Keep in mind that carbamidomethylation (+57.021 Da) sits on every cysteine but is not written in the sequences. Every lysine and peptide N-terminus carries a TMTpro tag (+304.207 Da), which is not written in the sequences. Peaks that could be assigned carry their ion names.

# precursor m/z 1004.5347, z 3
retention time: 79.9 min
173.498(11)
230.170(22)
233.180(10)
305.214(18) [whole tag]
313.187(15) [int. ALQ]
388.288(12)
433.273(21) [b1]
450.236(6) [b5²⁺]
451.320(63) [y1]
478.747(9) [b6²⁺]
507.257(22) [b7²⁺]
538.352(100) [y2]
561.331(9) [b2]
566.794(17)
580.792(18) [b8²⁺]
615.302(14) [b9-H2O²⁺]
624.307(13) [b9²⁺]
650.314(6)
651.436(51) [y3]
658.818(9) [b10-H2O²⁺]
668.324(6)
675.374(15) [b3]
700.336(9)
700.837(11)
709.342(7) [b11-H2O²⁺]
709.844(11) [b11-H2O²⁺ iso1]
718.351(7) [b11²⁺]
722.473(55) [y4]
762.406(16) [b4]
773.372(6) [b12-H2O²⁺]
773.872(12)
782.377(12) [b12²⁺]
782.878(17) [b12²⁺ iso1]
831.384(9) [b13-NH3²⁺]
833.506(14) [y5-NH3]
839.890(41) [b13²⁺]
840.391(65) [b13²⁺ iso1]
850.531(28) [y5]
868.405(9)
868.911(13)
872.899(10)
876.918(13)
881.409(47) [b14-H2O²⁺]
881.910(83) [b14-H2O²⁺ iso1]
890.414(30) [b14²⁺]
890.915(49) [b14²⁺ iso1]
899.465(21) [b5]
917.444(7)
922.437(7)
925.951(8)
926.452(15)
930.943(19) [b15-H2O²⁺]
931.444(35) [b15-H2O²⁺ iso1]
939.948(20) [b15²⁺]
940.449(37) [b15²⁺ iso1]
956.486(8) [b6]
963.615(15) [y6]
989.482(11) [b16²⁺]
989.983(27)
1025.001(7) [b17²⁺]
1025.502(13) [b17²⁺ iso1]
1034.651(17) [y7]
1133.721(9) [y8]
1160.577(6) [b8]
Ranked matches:
#1 QQNSHGGFSSTQDTVVALQALSK (99%)
Modified residues: only the fixed ones | Error: -4.9 ppm | Intensity explained: 83% | Cleavages seen: 21 of 22 | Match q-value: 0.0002 | Measured neutral mass: 3010.582 Da | Order taken from the database: S10-T11

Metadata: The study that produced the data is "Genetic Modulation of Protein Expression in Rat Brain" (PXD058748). The specimen is from Rattus norvegicus. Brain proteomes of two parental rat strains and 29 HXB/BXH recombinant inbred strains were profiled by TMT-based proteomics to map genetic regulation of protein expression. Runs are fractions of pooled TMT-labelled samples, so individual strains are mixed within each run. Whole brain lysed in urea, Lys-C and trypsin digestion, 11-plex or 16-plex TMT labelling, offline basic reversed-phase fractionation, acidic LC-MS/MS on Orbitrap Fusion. Sample details: material: whole brain. The digest was prepared with trypsin. These are HCD spectra acquired on Orbitrap Fusion.